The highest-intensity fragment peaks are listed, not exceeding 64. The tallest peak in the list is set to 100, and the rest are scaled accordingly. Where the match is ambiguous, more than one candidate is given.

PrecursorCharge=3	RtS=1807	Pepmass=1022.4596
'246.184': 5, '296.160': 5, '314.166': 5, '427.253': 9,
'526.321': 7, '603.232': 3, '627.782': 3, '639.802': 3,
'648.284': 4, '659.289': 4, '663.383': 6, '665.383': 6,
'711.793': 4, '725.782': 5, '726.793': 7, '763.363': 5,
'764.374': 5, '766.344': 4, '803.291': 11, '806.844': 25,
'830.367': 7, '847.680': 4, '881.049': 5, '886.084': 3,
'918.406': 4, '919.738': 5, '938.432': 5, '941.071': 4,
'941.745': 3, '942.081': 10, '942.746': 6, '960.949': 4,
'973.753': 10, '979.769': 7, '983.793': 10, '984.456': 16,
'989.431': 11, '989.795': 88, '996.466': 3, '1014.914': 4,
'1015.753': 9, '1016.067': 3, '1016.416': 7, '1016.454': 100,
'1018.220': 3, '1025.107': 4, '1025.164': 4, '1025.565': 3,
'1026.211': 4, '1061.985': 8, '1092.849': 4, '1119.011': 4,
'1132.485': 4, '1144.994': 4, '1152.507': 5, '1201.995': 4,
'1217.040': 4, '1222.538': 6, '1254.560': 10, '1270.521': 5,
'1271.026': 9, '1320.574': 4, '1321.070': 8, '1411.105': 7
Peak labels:
| m/z | ion |
|---|---|
| 246.184 | y2 +VK |
| 763.363 | y6 |
| 960.949 | y15++ |
| 1201.995 | y19++ |
| 1270.521 | y20++ +H |
| 941.745 | y23+++ +AIV |
| 314.166 | b3 +EIA |
| 427.253 | b4 +I |
| 526.321 | b5 +V |
| 663.383 | b6 +H |
| 830.367 | b7 +S[Phospho] |
| 1016.454 | b9 +DA |
| 296.160 | b3-H2O |
| 1014.914 | b17-H2O++ |
| 989.795 | precursor-H3PO4+++ |
| 942.081 | y23+++ 13C |
| 1271.026 | y20++ 13C |
First choice: EIAIVHS[Phospho]DAEKEQEEEEQKQEMEVK - 0.90
Molecular formula: C124H202N33O53PS
Share of listed intensity explained: 49%
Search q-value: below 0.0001
Residues the ladder does not order: E1-I2, D8-A9, K11-K19, Q20-E23, V24-K25

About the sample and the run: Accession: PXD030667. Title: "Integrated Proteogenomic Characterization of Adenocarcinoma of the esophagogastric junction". Sample species: Homo sapiens. The proteins underwent trypsin digestion. These spectra were measured on autoflex.